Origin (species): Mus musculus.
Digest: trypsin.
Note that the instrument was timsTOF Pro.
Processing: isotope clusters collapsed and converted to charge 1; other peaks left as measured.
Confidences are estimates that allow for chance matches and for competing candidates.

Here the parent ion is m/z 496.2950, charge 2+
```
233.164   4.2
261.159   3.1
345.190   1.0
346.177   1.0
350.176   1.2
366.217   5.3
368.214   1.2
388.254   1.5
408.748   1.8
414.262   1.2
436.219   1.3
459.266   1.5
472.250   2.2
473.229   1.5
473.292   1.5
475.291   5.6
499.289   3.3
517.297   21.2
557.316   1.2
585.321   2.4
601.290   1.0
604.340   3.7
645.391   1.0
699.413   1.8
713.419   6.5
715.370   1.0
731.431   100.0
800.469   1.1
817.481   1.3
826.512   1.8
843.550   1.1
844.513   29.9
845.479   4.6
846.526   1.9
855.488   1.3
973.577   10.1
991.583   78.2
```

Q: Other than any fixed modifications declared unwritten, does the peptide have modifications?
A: Yes. To report: hydroxyisobutyrylation on K3.

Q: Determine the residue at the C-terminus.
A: K = lysine.

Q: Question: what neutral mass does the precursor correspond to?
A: The m/z less the proton mass (1.00728), all multiplied by 2, is 990.575 Da.

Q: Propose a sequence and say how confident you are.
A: FLK[+86.0368]EQIK
Probability correct: 0.90

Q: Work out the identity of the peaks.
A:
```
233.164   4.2 [a2]
261.159   3.1 [b2]
345.190   1.0 [?]
346.177   1.0 [?]
350.176   1.2 [?]
366.217   5.3 [y5++]
368.214   1.2 [?]
388.254   1.5 [y3]
408.748   1.8 [?]
414.262   1.2 [?]
436.219   1.3 [?]
459.266   1.5 [?]
472.250   2.2 [?]
473.229   1.5 [?]
473.292   1.5 [?]
475.291   5.6 [b3]
499.289   3.3 [y4-H2O]
517.297   21.2 [y4]
557.316   1.2 [?]
585.321   2.4 [int LK[+86.0368]EQ]
601.290   1.0 [?]
604.340   3.7 [b4]
645.391   1.0 [?]
699.413   1.8 [?]
713.419   6.5 [y5-H2O]
715.370   1.0 [b5-NH3]
731.431   100.0 [y5]
800.469   1.1 [?]
817.481   1.3 [a6]
826.512   1.8 [?]
843.550   1.1 [?]
844.513   29.9 [y6]
845.479   4.6 [b6]
846.526   1.9 [?]
855.488   1.3 [?]
973.577   10.1 [?]
991.583   78.2 [precursor]
```

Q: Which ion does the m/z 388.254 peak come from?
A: At m/z 388.254: y3, corresponding to the last 3 residues (QIK), charge 1+.